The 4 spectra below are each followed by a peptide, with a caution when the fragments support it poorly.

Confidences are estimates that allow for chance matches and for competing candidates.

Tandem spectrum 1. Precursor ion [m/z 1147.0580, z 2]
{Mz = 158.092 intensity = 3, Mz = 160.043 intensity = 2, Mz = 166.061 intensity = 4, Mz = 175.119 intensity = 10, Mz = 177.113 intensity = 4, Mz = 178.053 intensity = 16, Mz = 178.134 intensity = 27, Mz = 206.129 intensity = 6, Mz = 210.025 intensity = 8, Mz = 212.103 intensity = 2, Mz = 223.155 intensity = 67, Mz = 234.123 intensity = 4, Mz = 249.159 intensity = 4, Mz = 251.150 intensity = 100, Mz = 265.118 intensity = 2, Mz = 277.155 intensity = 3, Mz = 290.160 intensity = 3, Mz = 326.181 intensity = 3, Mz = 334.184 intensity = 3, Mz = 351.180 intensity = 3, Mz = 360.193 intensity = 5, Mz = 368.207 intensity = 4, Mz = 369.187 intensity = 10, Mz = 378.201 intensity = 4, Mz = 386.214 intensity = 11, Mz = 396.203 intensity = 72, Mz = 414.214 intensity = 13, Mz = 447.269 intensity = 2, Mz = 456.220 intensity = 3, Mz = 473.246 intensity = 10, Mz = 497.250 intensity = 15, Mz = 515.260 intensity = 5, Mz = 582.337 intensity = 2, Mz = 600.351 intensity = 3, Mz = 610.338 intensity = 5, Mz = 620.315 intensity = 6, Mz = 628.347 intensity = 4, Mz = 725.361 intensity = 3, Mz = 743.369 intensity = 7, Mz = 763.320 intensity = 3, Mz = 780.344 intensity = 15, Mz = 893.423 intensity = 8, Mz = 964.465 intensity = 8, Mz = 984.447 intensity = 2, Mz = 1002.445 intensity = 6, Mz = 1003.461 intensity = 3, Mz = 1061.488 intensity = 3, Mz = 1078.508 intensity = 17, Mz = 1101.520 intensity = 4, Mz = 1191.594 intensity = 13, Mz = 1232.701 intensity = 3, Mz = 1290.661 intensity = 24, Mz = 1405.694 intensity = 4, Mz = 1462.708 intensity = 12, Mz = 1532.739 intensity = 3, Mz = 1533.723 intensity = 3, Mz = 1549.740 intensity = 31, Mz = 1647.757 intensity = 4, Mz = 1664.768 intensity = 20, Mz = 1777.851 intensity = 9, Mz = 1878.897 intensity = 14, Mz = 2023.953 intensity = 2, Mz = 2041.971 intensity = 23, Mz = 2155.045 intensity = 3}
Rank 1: HLYTLDSGDVINALC(+57.02)FSPNR via the M+1 peak
Probability: 0.99
Share of listed intensity explained: 85% | Neutral mass: 2292.101 Da (M+1 peak) | Residues the ladder does not order: P18-N19
Fragment annotation: 158.092 -> y1-NH3 | 175.119 -> y1 | 212.103 -> int PN | 223.155 -> a2 | 249.159 -> int LY-CO | 251.150 -> b2 | 265.118 -> int YT | 277.155 -> int LY | 360.193 -> int LYT-H2O | 369.187 -> y3-NH3 | 378.201 -> int LYT | 386.214 -> y3 | 396.203 -> b3-H2O | 414.214 -> b3 | 456.220 -> y4-NH3 | 473.246 -> y4 | 497.250 -> b4-H2O | 515.260 -> b4 | 600.351 -> a5 | 610.338 -> b5-H2O | 620.315 -> y5 | 628.347 -> b5 | 725.361 -> b6-H2O | 743.369 -> b6 | 763.320 -> y6-NH3 | 780.344 -> y6 | 893.423 -> y7 | 964.465 -> y8 | 984.447 -> b9-H2O | 1002.445 -> b9 | 1061.488 -> y9-NH3 | 1078.508 -> y9 | 1101.520 -> b10 | 1191.594 -> y10 | 1290.661 -> y11 | 1405.694 -> y12 | 1462.708 -> y13 | 1549.740 -> y14 | 1664.768 -> y15 | 1777.851 -> y16 | 1878.897 -> y17 | 2023.953 -> y18-H2O | 2041.971 -> y18 | 2155.045 -> y19

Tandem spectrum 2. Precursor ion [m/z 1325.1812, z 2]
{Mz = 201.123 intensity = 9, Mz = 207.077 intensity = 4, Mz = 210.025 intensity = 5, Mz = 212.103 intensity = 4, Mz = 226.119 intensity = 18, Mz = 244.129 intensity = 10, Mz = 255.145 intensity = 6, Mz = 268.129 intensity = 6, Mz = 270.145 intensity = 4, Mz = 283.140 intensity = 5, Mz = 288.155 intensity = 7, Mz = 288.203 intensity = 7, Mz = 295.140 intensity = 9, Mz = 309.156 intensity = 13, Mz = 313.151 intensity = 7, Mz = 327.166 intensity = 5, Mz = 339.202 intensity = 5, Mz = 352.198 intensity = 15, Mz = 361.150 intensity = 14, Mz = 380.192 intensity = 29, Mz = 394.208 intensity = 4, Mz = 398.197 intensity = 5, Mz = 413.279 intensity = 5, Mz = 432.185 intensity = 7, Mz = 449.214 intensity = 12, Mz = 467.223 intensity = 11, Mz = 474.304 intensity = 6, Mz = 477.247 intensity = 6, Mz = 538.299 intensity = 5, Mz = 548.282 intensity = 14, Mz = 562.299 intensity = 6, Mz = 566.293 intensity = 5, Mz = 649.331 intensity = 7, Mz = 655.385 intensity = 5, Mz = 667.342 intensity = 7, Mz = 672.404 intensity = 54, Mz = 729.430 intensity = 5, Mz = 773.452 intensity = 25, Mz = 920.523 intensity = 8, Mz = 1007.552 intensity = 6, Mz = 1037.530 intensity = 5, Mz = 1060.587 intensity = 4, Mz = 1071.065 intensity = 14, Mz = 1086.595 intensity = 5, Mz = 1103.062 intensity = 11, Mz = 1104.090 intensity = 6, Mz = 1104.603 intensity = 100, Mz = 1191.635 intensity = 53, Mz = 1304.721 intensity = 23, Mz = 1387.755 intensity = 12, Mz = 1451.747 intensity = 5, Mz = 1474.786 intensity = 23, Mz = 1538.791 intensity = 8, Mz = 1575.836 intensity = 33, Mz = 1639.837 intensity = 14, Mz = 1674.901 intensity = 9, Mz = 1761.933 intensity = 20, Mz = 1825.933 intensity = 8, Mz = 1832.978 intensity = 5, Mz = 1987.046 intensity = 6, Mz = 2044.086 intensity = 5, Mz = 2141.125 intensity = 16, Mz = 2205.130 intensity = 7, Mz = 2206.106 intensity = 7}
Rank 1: GVSLSPGPGASVTSM(+15.99)LSPSFTPTSVIR via the M+1 peak
Probability: 0.99
Share of listed intensity explained: 77% | Neutral mass: 2648.348 Da (M+1 peak) | Residues the ladder does not order: G1-S3, L4-S5, P6-A10, S11-V12, P22-T23, S24-V25, I26-R27
Fragment annotation: 201.123 -> int SL | 212.103 -> int GPG | 226.119 -> b3-H2O | 244.129 -> b3 | 270.145 -> int SLS-H2O | 283.140 -> int GPGA | 288.155 -> int SLS | 288.203 -> y2 | 309.156 -> int PGPG | 313.151 -> int PGAS | 339.202 -> b4-H2O | 380.192 -> int PGPGA | 467.223 -> int PGPGAS | 474.304 -> y4 | 672.404 -> y6 | 773.452 -> y7 | 920.523 -> y8 | 1007.552 -> y9 | 1071.065 -> y22-CH4SO^2+ | 1086.595 -> y10-H2O | 1103.062 -> y22^2+ | 1104.603 -> y10 | 1191.635 -> y11 | 1304.721 -> y12 | 1387.755 -> y13-CH4SO | 1451.747 -> y13 | 1474.786 -> y14-CH4SO | 1538.791 -> y14 | 1575.836 -> y15-CH4SO | 1639.837 -> y15 | 1674.901 -> y16-CH4SO | 1761.933 -> y17-CH4SO | 1825.933 -> y17 | 1832.978 -> y18-CH4SO | 1987.046 -> y20-CH4SO | 2141.125 -> y22-CH4SO | 2205.130 -> y22

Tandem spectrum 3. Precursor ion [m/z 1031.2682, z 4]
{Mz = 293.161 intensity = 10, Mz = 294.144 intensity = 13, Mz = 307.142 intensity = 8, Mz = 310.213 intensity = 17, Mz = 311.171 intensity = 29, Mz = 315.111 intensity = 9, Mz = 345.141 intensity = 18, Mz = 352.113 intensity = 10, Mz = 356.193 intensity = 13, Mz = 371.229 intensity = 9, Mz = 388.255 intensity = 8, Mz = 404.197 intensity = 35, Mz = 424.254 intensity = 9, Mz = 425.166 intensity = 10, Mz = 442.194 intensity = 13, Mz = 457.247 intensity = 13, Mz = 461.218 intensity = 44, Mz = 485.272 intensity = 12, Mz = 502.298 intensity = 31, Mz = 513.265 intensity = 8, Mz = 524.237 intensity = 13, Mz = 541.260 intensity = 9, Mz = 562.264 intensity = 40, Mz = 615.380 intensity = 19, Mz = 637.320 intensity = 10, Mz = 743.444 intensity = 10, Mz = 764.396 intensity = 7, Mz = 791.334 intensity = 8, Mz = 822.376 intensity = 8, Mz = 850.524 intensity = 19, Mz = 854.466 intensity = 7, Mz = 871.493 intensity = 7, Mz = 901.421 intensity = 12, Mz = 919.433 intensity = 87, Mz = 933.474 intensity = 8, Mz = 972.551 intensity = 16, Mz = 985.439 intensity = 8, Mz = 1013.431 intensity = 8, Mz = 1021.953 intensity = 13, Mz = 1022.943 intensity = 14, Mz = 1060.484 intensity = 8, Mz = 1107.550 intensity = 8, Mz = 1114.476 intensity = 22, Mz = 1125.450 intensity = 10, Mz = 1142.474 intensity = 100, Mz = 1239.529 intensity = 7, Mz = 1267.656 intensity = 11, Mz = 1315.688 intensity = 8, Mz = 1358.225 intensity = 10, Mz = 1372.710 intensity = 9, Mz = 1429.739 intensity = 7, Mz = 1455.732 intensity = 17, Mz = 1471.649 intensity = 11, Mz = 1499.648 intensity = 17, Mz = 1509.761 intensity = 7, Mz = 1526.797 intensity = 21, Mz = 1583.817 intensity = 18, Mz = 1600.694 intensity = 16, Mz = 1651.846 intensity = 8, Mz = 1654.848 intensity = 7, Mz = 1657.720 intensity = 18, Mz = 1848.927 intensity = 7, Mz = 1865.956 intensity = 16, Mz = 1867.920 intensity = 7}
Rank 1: TENPVLM(+15.99)GMSSQN(+0.98)GQLRGPLKPNAGPGGGGTQTQQINQLK via the M+1 peak
Probability: 0.55
Runners-up: TENPVLMGM(+15.99)SSQNGQLRGPLKPNAGPGGGGTQTQQINQLK via the M+2 peak (0.15); TENPVLM(+15.99)GMSSQNGQLRGPLKPNAGPGGGGTQTQQINQLK via the M+2 peak (0.15)
Neutral mass: 4121.044 Da (M+1 peak)
Fragment annotation, taking the likeliest candidate: 310.213 -> int PVL | 311.171 -> int NPV | 345.141 -> b3 | 356.193 -> int QIN | 371.229 -> y3-NH3 | 388.255 -> y3 | 424.254 -> int NPVL | 425.166 -> b4-NH3 | 442.194 -> b4 | 457.247 -> int PVLM(+15.99) | 485.272 -> y4-NH3 | 502.298 -> y4 | 513.265 -> a5 | 524.237 -> b5-NH3 | 541.260 -> b5 | 615.380 -> y5 | 637.320 -> b6-NH3 | 743.444 -> y6 | 854.466 -> y7-NH3 | 871.493 -> y7 | 933.474 -> y19^2+ | 972.551 -> y8 | 1107.550 -> y33^3+ | 1315.688 -> y12 | 1358.225 -> y27^2+ | 1372.710 -> y13 | 1429.739 -> y14 | 1509.761 -> y15-NH3 | 1526.797 -> y15 | 1583.817 -> y16 | 1651.846 -> y33-H2O^2+ | 1654.848 -> y17 | 1848.927 -> y19-NH3 | 1865.956 -> y19

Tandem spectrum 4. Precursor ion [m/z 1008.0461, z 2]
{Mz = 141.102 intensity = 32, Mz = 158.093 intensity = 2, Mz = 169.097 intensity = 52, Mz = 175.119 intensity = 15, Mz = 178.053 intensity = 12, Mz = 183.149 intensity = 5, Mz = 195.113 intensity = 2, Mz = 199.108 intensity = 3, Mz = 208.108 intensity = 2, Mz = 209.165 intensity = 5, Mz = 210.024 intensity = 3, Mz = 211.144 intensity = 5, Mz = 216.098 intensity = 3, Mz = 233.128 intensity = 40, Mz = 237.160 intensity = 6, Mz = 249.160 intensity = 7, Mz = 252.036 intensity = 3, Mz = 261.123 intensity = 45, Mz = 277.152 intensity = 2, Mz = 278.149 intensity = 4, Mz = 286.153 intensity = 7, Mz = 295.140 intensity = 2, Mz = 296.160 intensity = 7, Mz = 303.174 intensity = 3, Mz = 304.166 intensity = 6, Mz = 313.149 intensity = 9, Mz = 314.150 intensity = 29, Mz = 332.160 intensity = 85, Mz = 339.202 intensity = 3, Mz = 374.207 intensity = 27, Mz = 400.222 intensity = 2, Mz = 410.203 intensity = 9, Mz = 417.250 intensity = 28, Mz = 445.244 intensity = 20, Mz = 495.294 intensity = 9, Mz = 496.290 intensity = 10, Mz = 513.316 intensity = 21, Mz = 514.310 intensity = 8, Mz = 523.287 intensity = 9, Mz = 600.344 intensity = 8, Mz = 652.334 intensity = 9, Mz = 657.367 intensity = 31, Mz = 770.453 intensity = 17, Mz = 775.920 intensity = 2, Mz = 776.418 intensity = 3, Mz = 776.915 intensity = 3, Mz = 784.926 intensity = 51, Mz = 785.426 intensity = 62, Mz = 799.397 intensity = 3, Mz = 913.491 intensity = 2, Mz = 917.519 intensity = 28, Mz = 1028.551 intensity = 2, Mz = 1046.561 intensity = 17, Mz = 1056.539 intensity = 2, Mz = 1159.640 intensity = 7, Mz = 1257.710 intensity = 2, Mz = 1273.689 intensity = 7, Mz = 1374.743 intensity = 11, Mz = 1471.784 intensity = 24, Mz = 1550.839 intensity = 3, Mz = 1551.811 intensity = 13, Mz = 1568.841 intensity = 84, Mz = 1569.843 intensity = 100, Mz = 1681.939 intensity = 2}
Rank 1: APYLPPTNLEFLGSPLQR via the M+2 peak
Probability: 0.99
Share of listed intensity explained: 94% | Neutral mass: 2014.078 Da (M+2 peak) | Residues the ladder does not order: A1-P2, P15-L16
Fragment annotation: 141.102 -> a2 | 158.093 -> y1-NH3 | 169.097 -> b2 | 175.119 -> y1 | 183.149 -> int LP-CO | 195.113 -> int PP | 199.108 -> int PT | 211.144 -> int LP | 216.098 -> int TN | 233.128 -> int PY-CO | 249.160 -> int YL-CO | 261.123 -> int PY | 277.152 -> int YL | 278.149 -> int PPT-H2O | 286.153 -> y2-NH3 | 295.140 -> int PTN-H2O | 296.160 -> int PPT | 303.174 -> y2 | 304.166 -> a3 | 313.149 -> int PTN | 314.150 -> b3-H2O | 332.160 -> b3 | 339.202 -> int PLQ | 374.207 -> int PYL | 410.203 -> int PPTN | 417.250 -> a4 | 445.244 -> b4 | 496.290 -> y4-NH3 | 513.316 -> y4 | 523.287 -> int PPTNL | 600.344 -> y5 | 652.334 -> int PPTNLE | 657.367 -> y6 | 770.453 -> y7 | 775.920 -> y14-H2O^2+ | 776.418 -> y14-NH3^2+ | 776.915 -> y14-NH3^2+ M+1 | 784.926 -> y14^2+ | 785.426 -> y14^2+ M+1 | 917.519 -> y8 | 1028.551 -> y9-H2O | 1046.561 -> y9 | 1159.640 -> y10 | 1273.689 -> y11 | 1374.743 -> y12 | 1471.784 -> y13 | 1550.839 -> y14-H2O | 1551.811 -> y14-NH3 | 1568.841 -> y14 | 1569.843 -> y14 M+1 | 1681.939 -> y15

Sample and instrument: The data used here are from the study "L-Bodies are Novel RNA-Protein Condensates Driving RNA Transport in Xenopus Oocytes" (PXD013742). Organism(s): Xenopus laevis. Formaldehyde cross-linked oocyte lysate, Sephacryl S400 size-exclusion, immunoprecipitation of void fractions, tryptic digestion, C18 Sep-Pak desalting; 90 min reversed-phase C18 gradient on Agilent 1200 HPLC with Q Exactive Plus. Enzyme used for proteolysis: trypsin.